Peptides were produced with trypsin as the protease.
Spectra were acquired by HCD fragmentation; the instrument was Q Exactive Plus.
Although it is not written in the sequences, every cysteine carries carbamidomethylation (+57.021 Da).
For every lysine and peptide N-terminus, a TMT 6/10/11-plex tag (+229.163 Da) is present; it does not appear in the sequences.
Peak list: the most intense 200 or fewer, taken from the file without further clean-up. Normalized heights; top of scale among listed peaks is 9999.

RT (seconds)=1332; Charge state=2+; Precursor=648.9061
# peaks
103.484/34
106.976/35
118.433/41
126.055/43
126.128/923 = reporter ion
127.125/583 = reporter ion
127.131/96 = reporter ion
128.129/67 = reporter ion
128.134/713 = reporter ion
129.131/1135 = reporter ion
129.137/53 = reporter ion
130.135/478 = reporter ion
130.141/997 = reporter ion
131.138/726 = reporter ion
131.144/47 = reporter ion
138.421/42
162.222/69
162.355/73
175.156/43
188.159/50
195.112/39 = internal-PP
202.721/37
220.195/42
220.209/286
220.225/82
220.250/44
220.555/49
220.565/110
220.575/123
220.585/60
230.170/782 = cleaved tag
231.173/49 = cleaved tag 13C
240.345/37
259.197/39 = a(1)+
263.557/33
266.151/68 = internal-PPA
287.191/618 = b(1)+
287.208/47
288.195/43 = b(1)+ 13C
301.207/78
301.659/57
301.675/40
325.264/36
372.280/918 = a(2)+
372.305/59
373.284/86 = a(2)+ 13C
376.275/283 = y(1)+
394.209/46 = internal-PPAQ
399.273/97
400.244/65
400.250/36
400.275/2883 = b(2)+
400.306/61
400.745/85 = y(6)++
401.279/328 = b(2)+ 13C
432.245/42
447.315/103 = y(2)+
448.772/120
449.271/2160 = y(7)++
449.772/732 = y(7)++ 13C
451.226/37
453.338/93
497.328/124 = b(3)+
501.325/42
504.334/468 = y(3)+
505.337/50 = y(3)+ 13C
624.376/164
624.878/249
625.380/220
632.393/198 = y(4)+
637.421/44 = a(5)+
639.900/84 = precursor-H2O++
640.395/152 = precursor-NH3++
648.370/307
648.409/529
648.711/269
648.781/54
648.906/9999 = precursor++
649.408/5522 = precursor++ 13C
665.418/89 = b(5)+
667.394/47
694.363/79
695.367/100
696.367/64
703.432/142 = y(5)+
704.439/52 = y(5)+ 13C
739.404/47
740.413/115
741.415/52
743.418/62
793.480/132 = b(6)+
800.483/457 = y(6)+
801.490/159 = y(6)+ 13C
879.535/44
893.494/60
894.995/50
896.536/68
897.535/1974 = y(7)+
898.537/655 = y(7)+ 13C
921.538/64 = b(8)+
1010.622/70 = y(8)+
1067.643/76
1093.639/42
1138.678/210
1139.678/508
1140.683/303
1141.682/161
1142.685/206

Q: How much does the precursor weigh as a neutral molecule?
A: It comes to 1295.798 Da, via (m/z − 1.00728) × 2.

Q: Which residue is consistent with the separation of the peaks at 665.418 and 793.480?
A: The residue matching the gap of 128.062 is glutamine (Q), residue mass 128.059.

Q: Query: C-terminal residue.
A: It is lysine (K).

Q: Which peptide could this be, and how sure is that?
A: GLPPAQGAK
Confidence: 0.99
Also possible: none

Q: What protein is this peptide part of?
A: 2-oxoacid ferredoxin oxidoreductase (DQK91_21480, A0A6P1ZBS4), residues 69 to 77 (shared; other genes: 1).

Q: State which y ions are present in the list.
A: y1, y2, y3, y4, y5, y6, y7 and y8.

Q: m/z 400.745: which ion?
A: The peak at m/z 400.745 comes from y(6)++, that is, the last 6 residues (PAQGAK), charge 2+.

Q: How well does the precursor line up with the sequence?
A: Referenced to the computed m/z of 648.9056, the error is +0.7 ppm.